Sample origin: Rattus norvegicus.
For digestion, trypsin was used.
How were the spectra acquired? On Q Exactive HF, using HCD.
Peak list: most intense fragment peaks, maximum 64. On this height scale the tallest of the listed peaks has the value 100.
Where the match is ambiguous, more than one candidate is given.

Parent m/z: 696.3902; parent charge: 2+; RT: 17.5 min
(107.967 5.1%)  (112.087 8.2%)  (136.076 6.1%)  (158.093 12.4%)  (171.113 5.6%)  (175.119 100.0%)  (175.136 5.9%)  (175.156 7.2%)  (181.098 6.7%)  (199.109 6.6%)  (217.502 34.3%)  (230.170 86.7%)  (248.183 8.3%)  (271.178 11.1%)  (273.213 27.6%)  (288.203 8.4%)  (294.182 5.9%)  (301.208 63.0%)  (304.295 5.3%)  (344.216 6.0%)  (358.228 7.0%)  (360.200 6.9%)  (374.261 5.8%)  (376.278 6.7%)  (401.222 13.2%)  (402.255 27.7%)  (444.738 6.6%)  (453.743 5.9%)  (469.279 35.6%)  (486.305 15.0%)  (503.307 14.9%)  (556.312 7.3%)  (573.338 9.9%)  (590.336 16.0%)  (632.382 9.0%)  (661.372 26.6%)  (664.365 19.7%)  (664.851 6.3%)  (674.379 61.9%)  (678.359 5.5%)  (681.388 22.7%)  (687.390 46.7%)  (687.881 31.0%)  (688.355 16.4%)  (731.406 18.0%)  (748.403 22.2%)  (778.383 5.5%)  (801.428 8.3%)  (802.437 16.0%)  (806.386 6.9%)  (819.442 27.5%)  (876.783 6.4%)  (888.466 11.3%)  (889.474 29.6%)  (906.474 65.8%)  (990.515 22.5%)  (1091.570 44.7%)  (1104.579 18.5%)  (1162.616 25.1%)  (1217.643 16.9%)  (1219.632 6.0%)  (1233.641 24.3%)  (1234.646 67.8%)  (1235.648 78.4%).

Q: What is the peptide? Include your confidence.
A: {"[TMT6plex]-ATTSASASPTLR": "99%"}

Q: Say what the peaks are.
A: 175.119 (y1) | 288.203 (y2) | 486.305 (y4) | 573.338 (y5) | 731.406 (y7) | 802.437 (y8) | 889.474 (y9) | 990.515 (y10) | 1091.570 (y11) | 301.208 (b1) | 402.255 (b2) | 503.307 (b3) | 590.336 (b4) | 661.372 (b5) | 748.403 (b6) | 819.442 (b7) | 906.474 (b8) | 1104.579 (b10) | 158.093 (y1-NH3) | 271.178 (y2-NH3) | 469.279 (y4-NH3) | 556.312 (y5-NH3) | 801.428 (b7-H2O) | 888.466 (b8-H2O) | 273.213 (a1) | 374.261 (a2) | 687.390 (parent-H2O++) | 687.881 (parent-NH3++) | 171.113 (int. PT-CO) | 181.098 (int. PT-H2O) | 199.109 (int. PT) | 112.087 (immonium R-NH3) | 230.170 (cleaved tag)

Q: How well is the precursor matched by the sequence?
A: Since the calculated m/z is 696.3882, the error works out to +2.8 ppm.

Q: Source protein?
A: Auxilin (Dnajc6, A0A8I6AMT9), residues 618 to 629.

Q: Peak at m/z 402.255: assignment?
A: It is b2 at m/z 402.255: the first 2 residues (AT), charge 1+.

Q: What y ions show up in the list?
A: y1, y2, y4, y5, y7, y8, y9, y10 and y11.